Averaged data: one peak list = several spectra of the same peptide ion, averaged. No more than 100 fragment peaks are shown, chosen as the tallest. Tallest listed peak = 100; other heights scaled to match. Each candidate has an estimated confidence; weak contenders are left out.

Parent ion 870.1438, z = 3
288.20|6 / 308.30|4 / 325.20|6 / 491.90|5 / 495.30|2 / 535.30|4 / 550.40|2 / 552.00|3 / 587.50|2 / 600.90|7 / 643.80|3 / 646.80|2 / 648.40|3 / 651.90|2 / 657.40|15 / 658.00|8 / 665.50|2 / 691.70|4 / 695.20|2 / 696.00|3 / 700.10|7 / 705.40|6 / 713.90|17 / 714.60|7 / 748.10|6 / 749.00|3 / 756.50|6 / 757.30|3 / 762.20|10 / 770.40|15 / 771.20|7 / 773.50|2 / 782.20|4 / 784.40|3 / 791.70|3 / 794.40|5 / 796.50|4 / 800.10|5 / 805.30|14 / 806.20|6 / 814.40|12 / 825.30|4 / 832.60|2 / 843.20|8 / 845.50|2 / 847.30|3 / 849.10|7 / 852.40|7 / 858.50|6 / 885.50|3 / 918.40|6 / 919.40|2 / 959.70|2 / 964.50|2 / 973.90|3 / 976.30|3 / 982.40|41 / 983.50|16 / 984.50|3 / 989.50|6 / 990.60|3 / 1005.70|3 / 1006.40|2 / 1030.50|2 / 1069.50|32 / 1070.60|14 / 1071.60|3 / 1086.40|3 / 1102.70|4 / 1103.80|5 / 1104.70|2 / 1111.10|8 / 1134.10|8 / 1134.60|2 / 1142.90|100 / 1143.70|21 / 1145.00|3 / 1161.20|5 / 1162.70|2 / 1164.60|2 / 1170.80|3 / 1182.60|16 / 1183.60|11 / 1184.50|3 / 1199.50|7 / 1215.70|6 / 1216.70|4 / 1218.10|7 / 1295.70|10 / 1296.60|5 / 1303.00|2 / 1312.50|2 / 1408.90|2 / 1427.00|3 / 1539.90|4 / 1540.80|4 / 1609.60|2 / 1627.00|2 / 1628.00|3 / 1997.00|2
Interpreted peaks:
ion	m/z
y20^2	1142.90
y8	982.40
y9	1069.50
b13^2	713.90
y8 isotope	983.50
y10	1182.60
b12^2	657.40
b14^2	770.40
b15-18^2	805.30
y9 isotope	1070.60
b15^2	814.40
y10 isotope	1183.60
y20^3 or b14-17^2	762.20
y11	1295.70
b11^2	600.90
y2	288.20
b3	325.20
b21^2	1161.20
y11 isotope	1296.60
b20^2	1103.80
b14	1539.90
y9^2	535.30
b14 isotope	1540.80
b13	1427.00
y6	784.40
y7	885.50
b8-18	845.50
b15	1627.00
y13^2	773.50
Possible identities:
1. NPLPQLSIISHIILSPTSM(ox)FDIR, 0.99
Molecular formula: C118H194N30O34S
Intensity explained: 57%
Protein's organism: Schizosaccharomyces pombe
Stretches of unproven order: N1-L3, P4-S10, S18-F20, I22-R23

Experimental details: Source organism: Schizosaccharomyces pombe. Fragmentation: CID. Fragment tolerance: 0.5 m/z.